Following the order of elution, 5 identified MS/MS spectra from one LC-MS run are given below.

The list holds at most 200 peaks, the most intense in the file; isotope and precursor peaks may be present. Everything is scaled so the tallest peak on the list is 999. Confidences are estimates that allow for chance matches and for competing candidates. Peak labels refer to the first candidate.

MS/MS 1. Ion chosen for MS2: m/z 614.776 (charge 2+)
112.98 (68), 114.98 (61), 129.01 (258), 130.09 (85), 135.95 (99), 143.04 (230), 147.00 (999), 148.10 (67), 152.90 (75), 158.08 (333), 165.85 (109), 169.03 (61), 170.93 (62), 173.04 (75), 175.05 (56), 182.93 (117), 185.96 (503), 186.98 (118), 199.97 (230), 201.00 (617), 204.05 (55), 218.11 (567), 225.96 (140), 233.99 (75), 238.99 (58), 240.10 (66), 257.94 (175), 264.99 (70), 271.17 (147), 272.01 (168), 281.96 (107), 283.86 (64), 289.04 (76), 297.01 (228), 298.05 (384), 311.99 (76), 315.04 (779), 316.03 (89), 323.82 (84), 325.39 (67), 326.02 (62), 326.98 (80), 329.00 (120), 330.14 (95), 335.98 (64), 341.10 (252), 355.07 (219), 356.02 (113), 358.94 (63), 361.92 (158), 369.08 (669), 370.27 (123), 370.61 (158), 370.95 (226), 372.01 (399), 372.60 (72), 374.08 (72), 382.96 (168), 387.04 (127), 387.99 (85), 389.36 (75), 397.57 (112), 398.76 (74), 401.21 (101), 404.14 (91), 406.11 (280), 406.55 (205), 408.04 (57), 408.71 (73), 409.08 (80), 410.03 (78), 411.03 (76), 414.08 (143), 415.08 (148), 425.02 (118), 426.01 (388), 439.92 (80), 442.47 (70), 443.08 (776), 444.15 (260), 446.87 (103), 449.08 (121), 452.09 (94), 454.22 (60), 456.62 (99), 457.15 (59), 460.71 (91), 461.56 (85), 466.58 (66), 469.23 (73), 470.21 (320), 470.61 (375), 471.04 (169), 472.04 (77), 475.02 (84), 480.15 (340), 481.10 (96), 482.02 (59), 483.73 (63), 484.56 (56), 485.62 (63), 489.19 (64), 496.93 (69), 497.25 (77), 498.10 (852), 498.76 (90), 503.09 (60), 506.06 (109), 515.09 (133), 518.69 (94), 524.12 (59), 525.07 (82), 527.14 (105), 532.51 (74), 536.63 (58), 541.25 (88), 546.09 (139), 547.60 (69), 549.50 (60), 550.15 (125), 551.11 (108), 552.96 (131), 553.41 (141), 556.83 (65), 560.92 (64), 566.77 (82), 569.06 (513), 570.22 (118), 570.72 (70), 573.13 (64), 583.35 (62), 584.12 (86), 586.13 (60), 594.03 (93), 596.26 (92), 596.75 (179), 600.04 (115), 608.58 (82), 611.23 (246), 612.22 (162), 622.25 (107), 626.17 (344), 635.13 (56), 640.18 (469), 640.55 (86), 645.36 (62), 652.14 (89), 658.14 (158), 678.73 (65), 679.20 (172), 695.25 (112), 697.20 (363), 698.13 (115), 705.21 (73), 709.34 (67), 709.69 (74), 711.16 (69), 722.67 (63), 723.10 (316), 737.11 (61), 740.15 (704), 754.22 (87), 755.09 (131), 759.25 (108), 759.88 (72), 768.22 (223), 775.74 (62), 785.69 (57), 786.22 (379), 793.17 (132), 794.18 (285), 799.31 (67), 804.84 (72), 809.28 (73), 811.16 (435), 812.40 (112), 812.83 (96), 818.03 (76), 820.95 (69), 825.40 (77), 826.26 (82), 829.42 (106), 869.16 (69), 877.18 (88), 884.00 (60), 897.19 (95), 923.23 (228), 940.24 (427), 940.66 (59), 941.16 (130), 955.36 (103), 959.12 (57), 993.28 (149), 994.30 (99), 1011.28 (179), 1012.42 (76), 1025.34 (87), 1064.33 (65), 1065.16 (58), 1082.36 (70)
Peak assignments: 147.00 y2, 315.04 b3, 443.08 b5, 740.15 b8, 218.11 y3, 185.96 b2, 811.16 b9, 940.24 b10, 372.01 b4, 426.01 b5-NH3, 298.05 b3-NH3, 786.22 y9, 158.08 a2, 794.18 b9-NH3, 444.15 b5+i, 611.23 b7, 199.97 y3-H2O, 297.01 b3-H2O, 923.23 b10-NH3, 768.22 y9-H2O, 355.07 b4-NH3, 1011.28 b11, 993.28 b11-H2O, 415.08 a5, 425.02 b5-H2O, 1025.34 y12-H2O, 1012.42 b11+i, 289.04 y4, 1082.36 b12, 1064.33 b12-H2O, 489.19 y6, 169.03 b2-NH3
Peptide: NAEGAPAEAEAAGA
Confidence: secure, 99%

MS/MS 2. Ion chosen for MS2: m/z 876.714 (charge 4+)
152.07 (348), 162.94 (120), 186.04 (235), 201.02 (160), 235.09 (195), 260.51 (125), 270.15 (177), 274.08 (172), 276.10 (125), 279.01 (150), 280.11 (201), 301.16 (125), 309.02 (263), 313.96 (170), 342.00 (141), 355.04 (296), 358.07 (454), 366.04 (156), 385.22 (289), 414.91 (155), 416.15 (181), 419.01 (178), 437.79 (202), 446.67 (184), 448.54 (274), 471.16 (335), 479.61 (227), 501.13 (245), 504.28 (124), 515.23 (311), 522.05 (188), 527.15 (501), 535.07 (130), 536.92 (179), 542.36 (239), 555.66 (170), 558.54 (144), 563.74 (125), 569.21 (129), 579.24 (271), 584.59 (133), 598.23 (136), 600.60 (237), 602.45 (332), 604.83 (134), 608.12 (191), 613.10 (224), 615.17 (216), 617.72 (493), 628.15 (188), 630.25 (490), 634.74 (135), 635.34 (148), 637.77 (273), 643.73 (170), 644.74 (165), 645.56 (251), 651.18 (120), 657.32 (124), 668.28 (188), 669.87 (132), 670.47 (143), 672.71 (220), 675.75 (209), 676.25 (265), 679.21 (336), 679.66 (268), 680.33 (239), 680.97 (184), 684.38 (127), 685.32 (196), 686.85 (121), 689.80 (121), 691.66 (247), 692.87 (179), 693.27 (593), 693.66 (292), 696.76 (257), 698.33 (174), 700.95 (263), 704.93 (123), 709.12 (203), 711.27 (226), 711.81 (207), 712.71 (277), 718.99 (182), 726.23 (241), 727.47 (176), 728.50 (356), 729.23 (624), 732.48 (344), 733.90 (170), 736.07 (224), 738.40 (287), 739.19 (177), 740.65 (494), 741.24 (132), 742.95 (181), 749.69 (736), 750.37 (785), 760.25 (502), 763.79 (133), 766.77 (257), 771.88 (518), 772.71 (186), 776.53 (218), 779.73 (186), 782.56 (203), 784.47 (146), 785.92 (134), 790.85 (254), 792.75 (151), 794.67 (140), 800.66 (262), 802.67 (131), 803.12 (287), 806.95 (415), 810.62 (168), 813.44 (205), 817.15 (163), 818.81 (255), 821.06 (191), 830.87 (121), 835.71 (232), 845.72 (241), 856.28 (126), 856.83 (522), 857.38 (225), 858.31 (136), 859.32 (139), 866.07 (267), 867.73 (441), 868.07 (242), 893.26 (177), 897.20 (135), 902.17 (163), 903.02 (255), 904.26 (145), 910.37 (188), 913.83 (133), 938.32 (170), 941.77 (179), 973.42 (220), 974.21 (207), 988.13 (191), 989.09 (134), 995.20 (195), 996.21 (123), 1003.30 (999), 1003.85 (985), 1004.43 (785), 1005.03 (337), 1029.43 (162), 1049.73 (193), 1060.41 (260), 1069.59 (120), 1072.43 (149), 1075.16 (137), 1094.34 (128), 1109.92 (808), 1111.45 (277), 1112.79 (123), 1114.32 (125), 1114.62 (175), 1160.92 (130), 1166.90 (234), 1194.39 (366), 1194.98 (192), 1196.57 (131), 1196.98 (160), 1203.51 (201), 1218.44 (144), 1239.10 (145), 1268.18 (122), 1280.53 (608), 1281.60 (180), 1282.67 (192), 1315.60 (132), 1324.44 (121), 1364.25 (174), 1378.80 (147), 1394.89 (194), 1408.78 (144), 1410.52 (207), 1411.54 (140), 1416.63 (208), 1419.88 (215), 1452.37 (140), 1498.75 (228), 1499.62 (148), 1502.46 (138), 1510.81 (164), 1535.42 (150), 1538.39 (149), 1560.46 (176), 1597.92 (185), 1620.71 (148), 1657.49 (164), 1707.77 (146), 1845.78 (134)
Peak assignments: 1003.30 y20(2+), 1109.92 y22(2+), 750.37 b14(2+), 729.23 b6, 1280.53 y13, 693.27 b13(2+), 358.07 y4, 1194.39 y24(2+), 471.16 y5, 515.23 b9(2+), 385.22 b3, 542.36 y6, 1498.75 b14, 711.27 b6-H2O, 857.38 b7, 1282.67 b24(2+), 628.15 b5, 1281.60 y13+i, 270.15 b2, 1560.46 y31(2+), 1029.43 b9, 1499.62 b14+i, 1408.78 y14, 858.31 b7+i, 301.16 y3, 1324.44 y27(2+)
Peptide: RLDNETKTASGIVIPDNAAEKPDQGEVLAIGPGK
Confidence: probable, 90%

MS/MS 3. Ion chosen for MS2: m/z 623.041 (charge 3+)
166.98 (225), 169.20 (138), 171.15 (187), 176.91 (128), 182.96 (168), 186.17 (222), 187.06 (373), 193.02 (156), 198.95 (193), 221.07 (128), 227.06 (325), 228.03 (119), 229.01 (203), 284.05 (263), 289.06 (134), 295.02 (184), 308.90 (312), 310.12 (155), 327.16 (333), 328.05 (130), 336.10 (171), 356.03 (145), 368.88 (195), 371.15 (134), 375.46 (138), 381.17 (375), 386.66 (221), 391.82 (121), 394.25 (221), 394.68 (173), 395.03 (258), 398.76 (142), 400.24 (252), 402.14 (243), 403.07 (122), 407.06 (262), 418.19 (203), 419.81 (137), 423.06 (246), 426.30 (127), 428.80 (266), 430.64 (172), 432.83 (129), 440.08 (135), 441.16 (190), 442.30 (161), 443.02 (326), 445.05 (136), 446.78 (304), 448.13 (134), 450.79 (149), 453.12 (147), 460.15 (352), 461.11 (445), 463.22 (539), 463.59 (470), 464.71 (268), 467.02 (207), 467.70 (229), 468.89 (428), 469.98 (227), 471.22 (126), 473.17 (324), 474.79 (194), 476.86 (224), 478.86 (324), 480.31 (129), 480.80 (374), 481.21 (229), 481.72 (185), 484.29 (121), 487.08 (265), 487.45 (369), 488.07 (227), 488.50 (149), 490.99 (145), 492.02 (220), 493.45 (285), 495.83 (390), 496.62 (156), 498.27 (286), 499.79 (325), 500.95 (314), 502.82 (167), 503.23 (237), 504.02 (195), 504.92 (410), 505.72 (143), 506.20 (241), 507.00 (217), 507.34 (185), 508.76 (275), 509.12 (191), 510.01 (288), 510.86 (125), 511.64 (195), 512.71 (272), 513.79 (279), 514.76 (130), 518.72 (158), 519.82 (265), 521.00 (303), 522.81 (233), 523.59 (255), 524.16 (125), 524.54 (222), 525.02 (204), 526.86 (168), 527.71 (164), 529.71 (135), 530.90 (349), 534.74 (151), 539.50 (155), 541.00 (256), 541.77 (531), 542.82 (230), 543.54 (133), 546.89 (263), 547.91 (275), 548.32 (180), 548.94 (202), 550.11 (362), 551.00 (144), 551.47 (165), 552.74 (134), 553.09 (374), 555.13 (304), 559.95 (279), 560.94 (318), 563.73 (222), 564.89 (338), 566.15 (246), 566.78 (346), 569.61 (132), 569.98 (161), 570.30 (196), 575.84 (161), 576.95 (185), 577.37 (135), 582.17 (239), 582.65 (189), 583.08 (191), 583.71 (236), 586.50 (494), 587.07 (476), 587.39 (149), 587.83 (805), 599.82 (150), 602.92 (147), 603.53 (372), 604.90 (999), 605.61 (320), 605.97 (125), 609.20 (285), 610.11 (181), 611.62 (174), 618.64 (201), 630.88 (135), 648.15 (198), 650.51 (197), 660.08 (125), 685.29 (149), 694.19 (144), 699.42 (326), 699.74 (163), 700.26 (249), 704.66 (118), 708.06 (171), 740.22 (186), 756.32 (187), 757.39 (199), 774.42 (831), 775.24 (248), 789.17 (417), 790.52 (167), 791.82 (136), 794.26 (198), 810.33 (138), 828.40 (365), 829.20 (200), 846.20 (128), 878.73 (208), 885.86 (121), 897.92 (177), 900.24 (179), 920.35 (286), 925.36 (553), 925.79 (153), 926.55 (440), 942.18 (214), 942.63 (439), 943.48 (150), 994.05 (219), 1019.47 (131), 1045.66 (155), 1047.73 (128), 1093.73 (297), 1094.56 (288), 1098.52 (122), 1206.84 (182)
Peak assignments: 774.42 b8, 925.36 y9, 463.22 y9(2+), 586.50 y6, 942.63 b10, 828.40 y8, 699.42 y7, 555.13 y17(3+), 1093.73 y11, 775.24 b8+i, 1206.84 y12, 943.48 b10+i
Peptide: FGGSLAKIPAPELGAVVIK
Confidence: probable, 90%

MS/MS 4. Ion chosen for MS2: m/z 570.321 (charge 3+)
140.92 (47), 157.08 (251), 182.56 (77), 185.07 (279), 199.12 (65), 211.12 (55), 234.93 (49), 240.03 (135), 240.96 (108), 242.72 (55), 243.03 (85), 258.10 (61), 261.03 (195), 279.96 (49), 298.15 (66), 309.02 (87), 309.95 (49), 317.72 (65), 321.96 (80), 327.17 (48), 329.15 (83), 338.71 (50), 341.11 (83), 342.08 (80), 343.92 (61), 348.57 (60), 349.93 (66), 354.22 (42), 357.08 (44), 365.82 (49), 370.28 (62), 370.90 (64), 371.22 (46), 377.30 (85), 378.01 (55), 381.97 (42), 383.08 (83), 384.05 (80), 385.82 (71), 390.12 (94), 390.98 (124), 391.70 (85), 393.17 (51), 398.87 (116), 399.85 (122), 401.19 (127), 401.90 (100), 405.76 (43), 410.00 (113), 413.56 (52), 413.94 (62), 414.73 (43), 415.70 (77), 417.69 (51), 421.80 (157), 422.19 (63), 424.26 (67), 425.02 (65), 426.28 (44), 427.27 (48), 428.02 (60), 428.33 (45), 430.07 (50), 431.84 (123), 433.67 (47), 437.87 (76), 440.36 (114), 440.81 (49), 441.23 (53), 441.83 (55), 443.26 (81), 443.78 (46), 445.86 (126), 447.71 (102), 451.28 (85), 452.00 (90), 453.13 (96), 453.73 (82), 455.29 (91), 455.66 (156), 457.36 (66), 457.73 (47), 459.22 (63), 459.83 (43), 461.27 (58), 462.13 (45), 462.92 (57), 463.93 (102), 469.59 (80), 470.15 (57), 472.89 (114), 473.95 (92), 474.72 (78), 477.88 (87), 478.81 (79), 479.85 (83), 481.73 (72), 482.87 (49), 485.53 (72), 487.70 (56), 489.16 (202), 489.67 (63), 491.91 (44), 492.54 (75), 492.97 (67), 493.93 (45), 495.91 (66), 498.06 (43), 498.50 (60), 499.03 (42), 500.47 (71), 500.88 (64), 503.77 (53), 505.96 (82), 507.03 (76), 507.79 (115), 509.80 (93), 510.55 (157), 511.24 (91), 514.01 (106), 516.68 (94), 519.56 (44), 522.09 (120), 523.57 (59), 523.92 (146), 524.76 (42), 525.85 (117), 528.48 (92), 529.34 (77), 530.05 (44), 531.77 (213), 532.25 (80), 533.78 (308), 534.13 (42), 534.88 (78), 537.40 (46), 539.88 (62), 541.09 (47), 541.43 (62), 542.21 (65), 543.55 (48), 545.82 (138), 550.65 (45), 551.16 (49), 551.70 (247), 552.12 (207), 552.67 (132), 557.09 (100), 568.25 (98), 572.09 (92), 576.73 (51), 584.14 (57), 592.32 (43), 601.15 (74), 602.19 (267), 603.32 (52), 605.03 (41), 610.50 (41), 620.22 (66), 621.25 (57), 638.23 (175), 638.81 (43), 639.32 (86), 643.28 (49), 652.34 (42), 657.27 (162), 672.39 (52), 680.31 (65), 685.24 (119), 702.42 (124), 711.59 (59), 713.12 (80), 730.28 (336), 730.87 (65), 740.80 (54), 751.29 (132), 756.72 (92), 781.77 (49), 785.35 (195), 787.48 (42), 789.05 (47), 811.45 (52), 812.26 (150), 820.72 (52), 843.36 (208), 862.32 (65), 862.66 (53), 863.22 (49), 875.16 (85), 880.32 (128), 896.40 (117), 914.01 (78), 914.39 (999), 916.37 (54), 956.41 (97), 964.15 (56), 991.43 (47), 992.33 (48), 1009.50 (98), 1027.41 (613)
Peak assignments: 602.19 y5, 489.16 y4, 261.03 y2, 638.23 b6, 240.03 b2-H2O, 751.29 b7, 880.32 b8, 390.12 y3, 511.24 a5, 243.03 y2-H2O, 479.85 y8(2+), 258.10 b2, 603.32 y5+i
Peptide: QEAPLVLEQVLVENK
Confidence: probable, 90%

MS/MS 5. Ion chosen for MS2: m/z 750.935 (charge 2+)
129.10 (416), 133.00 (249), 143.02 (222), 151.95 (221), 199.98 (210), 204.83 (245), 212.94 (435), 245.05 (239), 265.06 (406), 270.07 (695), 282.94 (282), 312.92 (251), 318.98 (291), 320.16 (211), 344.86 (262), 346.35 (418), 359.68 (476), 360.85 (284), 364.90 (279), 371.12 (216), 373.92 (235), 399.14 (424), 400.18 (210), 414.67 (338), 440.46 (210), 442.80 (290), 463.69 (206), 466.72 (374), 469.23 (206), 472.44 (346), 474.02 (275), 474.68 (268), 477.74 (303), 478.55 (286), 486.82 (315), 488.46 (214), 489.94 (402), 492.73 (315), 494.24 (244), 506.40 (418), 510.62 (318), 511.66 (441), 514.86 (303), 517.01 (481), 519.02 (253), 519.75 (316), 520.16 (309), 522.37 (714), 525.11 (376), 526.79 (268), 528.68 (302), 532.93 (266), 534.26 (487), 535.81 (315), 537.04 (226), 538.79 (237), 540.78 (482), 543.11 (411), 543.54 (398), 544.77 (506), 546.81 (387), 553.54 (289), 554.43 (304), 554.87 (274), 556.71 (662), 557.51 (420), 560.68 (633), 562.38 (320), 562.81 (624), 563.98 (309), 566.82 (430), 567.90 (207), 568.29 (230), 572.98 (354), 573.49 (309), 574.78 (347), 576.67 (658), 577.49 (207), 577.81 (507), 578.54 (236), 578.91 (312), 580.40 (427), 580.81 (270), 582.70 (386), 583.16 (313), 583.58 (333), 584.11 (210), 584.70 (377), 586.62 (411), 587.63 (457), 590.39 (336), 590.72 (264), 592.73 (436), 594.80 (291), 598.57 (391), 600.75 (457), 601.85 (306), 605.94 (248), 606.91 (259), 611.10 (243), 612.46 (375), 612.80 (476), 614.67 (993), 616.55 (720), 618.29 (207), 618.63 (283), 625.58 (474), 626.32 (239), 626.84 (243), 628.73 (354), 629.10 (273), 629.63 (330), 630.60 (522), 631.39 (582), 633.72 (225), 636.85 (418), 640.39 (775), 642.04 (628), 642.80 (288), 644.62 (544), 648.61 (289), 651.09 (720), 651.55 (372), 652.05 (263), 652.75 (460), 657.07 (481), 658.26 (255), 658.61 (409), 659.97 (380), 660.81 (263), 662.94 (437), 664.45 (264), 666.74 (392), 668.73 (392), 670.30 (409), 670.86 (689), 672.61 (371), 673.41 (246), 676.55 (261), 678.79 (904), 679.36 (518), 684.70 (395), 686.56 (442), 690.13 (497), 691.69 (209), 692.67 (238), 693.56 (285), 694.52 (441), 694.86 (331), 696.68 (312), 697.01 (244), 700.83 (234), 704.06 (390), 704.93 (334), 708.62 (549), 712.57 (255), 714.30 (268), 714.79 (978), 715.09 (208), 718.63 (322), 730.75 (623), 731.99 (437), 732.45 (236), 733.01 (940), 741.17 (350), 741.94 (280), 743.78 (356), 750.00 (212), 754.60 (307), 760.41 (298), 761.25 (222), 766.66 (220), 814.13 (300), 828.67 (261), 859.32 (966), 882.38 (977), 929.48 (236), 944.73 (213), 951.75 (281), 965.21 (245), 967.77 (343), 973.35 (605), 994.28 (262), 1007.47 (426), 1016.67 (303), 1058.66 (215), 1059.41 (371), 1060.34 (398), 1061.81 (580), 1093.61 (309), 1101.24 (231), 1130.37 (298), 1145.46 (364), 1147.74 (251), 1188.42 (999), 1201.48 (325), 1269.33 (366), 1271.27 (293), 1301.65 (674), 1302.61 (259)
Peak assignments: 1188.42 y10, 859.32 y7, 1301.65 y11, 631.39 y5, 1059.41 y9, 760.41 y6, 594.80 y10(2+), 1302.61 y11+i, 312.92 b3, 371.12 y3-H2O or b7(2+), 199.98 b2
Peptide: AKLESLVEELITR
Confidence: probable, 90%

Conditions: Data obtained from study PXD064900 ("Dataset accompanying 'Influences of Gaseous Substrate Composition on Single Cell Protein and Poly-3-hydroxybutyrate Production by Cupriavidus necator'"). Sample: Cupriavidus necator H16. Recorded for this sample: strain: H16 (ATCC 17699); material: cell pellet; medium: defined minimal medium DSM 55 modified. Proteins were digested with trypsin. The instrument was Orbitrap Fusion Lumos. Fragment m/z values are accurate only to about 0.5.